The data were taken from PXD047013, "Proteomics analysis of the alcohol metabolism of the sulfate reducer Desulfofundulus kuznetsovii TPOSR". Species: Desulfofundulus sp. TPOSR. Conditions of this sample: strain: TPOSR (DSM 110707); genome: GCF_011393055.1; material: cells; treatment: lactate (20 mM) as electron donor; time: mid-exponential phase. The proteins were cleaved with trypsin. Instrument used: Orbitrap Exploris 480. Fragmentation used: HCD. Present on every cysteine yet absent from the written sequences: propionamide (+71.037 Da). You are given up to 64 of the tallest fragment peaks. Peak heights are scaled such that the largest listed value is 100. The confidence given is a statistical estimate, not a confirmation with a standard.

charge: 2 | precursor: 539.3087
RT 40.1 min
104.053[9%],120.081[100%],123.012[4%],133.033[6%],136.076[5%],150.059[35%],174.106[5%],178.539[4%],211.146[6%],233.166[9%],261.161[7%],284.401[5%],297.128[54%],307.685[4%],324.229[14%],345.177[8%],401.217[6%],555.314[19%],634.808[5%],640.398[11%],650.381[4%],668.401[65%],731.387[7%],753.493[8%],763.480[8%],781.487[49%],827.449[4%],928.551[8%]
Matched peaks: 150.059 -> y1 | 297.128 -> y2 | 345.177 -> b3 | 555.314 -> b5 | 668.401 -> b6 | 781.487 -> b7 | 928.551 -> b8 | 763.480 -> b7-H2O | 753.493 -> a7 | 211.146 -> int(PI) | 233.166 -> int(IF-CO) | 261.161 -> int(IF) | 324.229 -> int(PII) | 104.053 -> imm. M | 120.081 -> imm. F
Putative peptide: KSEPIIIFM
P(correct): 0.99
Chemical formula: C51H84N10O13S
Calculated mass: 1076.5940 Da
Explained intensity: 85%
Cleavages seen: 5 of 8
Source protein: Fructose-1,6-bisphosphate aldolase/phosphatase (fbp, A0A1M6EZI1)
Residues the ladder does not order: K1-E3, P4-I5